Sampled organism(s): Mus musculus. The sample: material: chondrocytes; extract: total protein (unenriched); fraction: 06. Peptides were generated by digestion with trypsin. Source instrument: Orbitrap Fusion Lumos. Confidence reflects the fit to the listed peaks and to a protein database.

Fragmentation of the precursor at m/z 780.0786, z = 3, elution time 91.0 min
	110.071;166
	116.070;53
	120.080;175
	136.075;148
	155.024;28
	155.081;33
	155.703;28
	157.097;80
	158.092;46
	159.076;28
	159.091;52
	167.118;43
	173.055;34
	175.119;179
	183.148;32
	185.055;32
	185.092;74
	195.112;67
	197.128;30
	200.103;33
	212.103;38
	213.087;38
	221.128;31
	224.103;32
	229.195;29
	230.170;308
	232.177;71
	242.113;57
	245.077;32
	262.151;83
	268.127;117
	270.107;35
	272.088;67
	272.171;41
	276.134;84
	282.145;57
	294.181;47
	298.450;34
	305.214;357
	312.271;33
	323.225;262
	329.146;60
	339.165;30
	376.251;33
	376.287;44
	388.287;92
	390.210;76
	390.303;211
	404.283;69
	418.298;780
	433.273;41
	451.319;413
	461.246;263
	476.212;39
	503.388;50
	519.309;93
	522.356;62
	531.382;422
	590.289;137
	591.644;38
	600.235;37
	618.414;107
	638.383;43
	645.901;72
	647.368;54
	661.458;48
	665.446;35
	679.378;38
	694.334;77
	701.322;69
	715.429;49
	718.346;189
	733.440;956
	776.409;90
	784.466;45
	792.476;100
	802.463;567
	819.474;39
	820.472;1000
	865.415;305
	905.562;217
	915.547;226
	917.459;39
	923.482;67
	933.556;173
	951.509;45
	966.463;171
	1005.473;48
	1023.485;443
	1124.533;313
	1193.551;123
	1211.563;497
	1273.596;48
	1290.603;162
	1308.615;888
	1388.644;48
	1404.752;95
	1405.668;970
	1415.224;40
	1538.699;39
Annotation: 820.472 is b5 | 1405.668 is y13 | 733.440 is b4 | 1308.615 is y12 | 418.298 is b1 | 802.463 is b5-H2O | 1211.563 is y11 | 1023.485 is y9 | 531.382 is b2 | 305.214 is tag ion | 1124.533 is y10 | 865.415 is y7 | 461.246 is y4 | 915.547 is b6-H2O | 905.562 is a6 | 390.303 is a1 | 718.346 is y6 | 175.119 is y1 | 120.080 is imm. F | 933.556 is b6 | 966.463 is y8 | 1290.603 is y12-H2O | 590.289 is y5 | 1193.551 is y11-H2O | 618.414 is b3 | 792.476 is a5 | 276.134 is internal FQ | 262.151 is y2 | 157.097 is internal PS-CO | 694.334 is y13-H2O 2+ | 390.210 is y3 | 185.092 is internal PS | 701.322 is y6-NH3 | 195.112 is internal PP | 329.146 is internal QEA | 282.145 is internal PPS | 503.388 is a2 | 715.429 is b4-H2O | 1388.644 is y13-NH3 | 1005.473 is y9-H2O | 158.092 is y1-NH3 | 167.118 is internal PP-CO | 476.212 is internal FQEA | 200.103 is internal AQ | 159.076 is internal TG
What it could be:
#1 (tmtpro)-LLSDSLPPSTGTFQEAQSR	0.99
Precursor error: +0.1 ppm; Share of listed intensity explained: 75%; Protein: Talin-1 (Tln1, P26039); Residues: 1223-1241; Precursor neutral mass: 2337.214 Da; Residues the ladder does not order: none